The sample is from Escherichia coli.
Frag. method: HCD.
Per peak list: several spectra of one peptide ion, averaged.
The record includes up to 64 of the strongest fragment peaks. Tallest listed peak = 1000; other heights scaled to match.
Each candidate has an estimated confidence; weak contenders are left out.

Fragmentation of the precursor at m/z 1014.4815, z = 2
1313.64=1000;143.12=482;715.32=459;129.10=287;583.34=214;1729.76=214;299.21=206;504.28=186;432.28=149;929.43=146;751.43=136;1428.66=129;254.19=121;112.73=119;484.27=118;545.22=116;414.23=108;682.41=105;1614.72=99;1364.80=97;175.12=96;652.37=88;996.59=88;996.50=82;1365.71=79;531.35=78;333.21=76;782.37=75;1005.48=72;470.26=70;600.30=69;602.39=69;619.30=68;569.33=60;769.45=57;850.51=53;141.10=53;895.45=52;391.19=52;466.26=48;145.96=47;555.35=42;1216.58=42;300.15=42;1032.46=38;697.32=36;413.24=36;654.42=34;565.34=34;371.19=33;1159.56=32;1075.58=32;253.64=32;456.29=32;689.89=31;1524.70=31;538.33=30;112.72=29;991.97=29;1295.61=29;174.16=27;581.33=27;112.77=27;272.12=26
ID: [+57.0215]-LKDGEDPGYTLYDLSER
Reliability: 90%
Also possible: LK[+57.0215]DGEDPGYTLYDLSER, probability 10%
These differ only in where the modification sits.
Formula: C88H134N22O33 | Theoretical neutral mass: 2026.9484 Da | Matched intensity: 57% | Backbone bonds with an ion: 14 of 16
Matched peaks for the leading candidate: 143.12 [a1]; 175.12 [y1]; 299.21 [b2]; 391.19 [y3]; 414.23 [b3]; 504.28 [y4]; 600.30 [b5]; 619.30 [y5]; 697.32 [b6-H2O]; 715.32 [b6]; 782.37 [y6]; 895.45 [y7]; 929.43 [y16^2+]; 996.50 [y8]; 1005.48 [precursor-H2O^2+]; 1032.46 [b9]; 1159.56 [y9]; 1216.58 [y10]; 1295.61 [y11-H2O]; 1313.64 [y11]; 1428.66 [y12]; 1524.70 [b13]; 1614.72 [y14]; 1729.76 [y15]